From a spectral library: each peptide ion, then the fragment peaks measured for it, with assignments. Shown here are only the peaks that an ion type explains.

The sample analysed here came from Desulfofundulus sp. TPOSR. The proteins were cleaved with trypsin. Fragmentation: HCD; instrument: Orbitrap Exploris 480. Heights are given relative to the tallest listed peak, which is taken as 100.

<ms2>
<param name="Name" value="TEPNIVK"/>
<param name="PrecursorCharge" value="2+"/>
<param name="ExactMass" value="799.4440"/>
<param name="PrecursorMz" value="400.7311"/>
<msms>
  <pt mz="102.056" intensity="12" ann="immonium E"/>
  <pt mz="129.103" intensity="23" ann="y1-H2O"/>
  <pt mz="130.088" intensity="4" ann="y1-NH3"/>
  <pt mz="147.114" intensity="10" ann="y1"/>
  <pt mz="203.104" intensity="79" ann="a2"/>
  <pt mz="212.103" intensity="25" ann="internal PN"/>
  <pt mz="227.105" intensity="4" ann="internal EP"/>
  <pt mz="231.098" intensity="26" ann="b2"/>
  <pt mz="246.184" intensity="6" ann="y2"/>
  <pt mz="277.176" intensity="5" ann="y5-NH3 2+"/>
  <pt mz="285.685" intensity="17" ann="y5 2+"/>
  <pt mz="325.188" intensity="34" ann="internal PNI"/>
  <pt mz="359.267" intensity="4" ann="y3"/>
  <pt mz="424.258" intensity="12" ann="internal PNIV"/>
  <pt mz="473.312" intensity="4" ann="y4"/>
  <pt mz="553.342" intensity="4" ann="y5-NH3"/>
  <pt mz="570.365" intensity="100" ann="y5"/>
  <pt mz="699.407" intensity="4" ann="y6"/>
</msms>
</ms2>
Estimated confidence: 0.99

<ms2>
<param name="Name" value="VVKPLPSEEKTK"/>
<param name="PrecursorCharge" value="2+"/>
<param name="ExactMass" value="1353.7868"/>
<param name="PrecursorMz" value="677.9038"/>
<msms>
  <pt mz="129.103" intensity="96" ann="y1-H2O"/>
  <pt mz="147.114" intensity="2" ann="y1"/>
  <pt mz="171.150" intensity="13" ann="a2"/>
  <pt mz="183.150" intensity="2" ann="internal PL-CO"/>
  <pt mz="199.145" intensity="7" ann="b2"/>
  <pt mz="211.146" intensity="2" ann="internal PL"/>
  <pt mz="228.172" intensity="8" ann="internal VK"/>
  <pt mz="248.162" intensity="3" ann="y2"/>
  <pt mz="327.239" intensity="2" ann="b3"/>
  <pt mz="339.241" intensity="4" ann="internal KPL"/>
  <pt mz="376.256" intensity="2" ann="y3"/>
  <pt mz="409.719" intensity="2" ann="y7 2+"/>
  <pt mz="424.292" intensity="1" ann="b4"/>
  <pt mz="443.180" intensity="2" ann="internal PSEE"/>
  <pt mz="505.300" intensity="2" ann="y4"/>
  <pt mz="505.781" intensity="1" ann="y9-H2O 2+"/>
  <pt mz="509.383" intensity="1" ann="a5"/>
  <pt mz="514.789" intensity="3" ann="y9 2+"/>
  <pt mz="537.378" intensity="2" ann="b5"/>
  <pt mz="569.830" intensity="5" ann="y10-H2O 2+"/>
  <pt mz="570.326" intensity="6" ann="y10-NH3 2+"/>
  <pt mz="571.275" intensity="4" ann="internal PSEEK"/>
  <pt mz="578.834" intensity="39" ann="y10 2+"/>
  <pt mz="628.367" intensity="2" ann="y11 2+"/>
  <pt mz="653.321" intensity="2" ann="internal PLPSEE"/>
  <pt mz="668.896" intensity="1" ann="p-H2O 2+"/>
  <pt mz="669.398" intensity="2" ann="p-H2O 2+ isotope"/>
  <pt mz="672.322" intensity="1" ann="internal PSEEKT"/>
  <pt mz="721.374" intensity="1" ann="y6"/>
  <pt mz="800.416" intensity="2" ann="y7-H2O"/>
  <pt mz="818.429" intensity="28" ann="y7"/>
  <pt mz="931.514" intensity="5" ann="y8"/>
  <pt mz="1010.555" intensity="5" ann="y9-H2O"/>
  <pt mz="1028.566" intensity="100" ann="y9"/>
  <pt mz="1107.641" intensity="1" ann="b10"/>
  <pt mz="1156.663" intensity="8" ann="y10"/>
</msms>
</ms2>
Estimated confidence: 0.99

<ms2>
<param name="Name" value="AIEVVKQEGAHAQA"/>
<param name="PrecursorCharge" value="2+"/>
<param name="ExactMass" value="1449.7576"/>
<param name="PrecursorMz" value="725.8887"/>
<msms>
  <pt mz="110.072" intensity="36" ann="immonium H"/>
  <pt mz="157.134" intensity="63" ann="a2"/>
  <pt mz="185.129" intensity="73" ann="b2"/>
  <pt mz="200.104" intensity="25" ann="y2-H2O"/>
  <pt mz="201.088" intensity="13" ann="y2-NH3"/>
  <pt mz="209.106" intensity="6" ann="internal AH"/>
  <pt mz="218.116" intensity="18" ann="y2"/>
  <pt mz="228.171" intensity="9" ann="internal VK"/>
  <pt mz="229.119" intensity="14" ann="internal EV"/>
  <pt mz="289.150" intensity="11" ann="y3"/>
  <pt mz="314.172" intensity="100" ann="b3"/>
  <pt mz="385.247" intensity="18" ann="a4"/>
  <pt mz="413.240" intensity="58" ann="b4"/>
  <pt mz="426.212" intensity="25" ann="y4"/>
  <pt mz="470.237" intensity="11" ann="y9 2+"/>
  <pt mz="512.310" intensity="19" ann="b5"/>
  <pt mz="519.777" intensity="8" ann="y10 2+"/>
  <pt mz="554.271" intensity="27" ann="y6"/>
  <pt mz="569.302" intensity="15" ann="y11 2+"/>
  <pt mz="581.818" intensity="68" ann="b11 2+"/>
  <pt mz="617.337" intensity="45" ann="b12 2+"/>
  <pt mz="624.828" intensity="10" ann="y12-H2O 2+"/>
  <pt mz="633.830" intensity="24" ann="y12 2+"/>
  <pt mz="681.367" intensity="54" ann="b13 2+"/>
  <pt mz="683.311" intensity="15" ann="y7"/>
  <pt mz="690.372" intensity="10" ann="y13 2+"/>
  <pt mz="716.879" intensity="24" ann="p-H2O 2+"/>
  <pt mz="717.376" intensity="37" ann="p-NH3 2+"/>
  <pt mz="793.358" intensity="8" ann="y8-H2O"/>
  <pt mz="794.352" intensity="30" ann="y8-NH3"/>
  <pt mz="811.371" intensity="36" ann="y8"/>
  <pt mz="897.511" intensity="14" ann="b8"/>
  <pt mz="939.468" intensity="73" ann="y9"/>
  <pt mz="954.536" intensity="8" ann="b9"/>
  <pt mz="1025.561" intensity="21" ann="b10"/>
  <pt mz="1038.540" intensity="63" ann="y10"/>
  <pt mz="1137.609" intensity="25" ann="y11"/>
  <pt mz="1162.629" intensity="11" ann="b11"/>
  <pt mz="1266.655" intensity="27" ann="y12"/>
</msms>
</ms2>
Estimated confidence: 0.99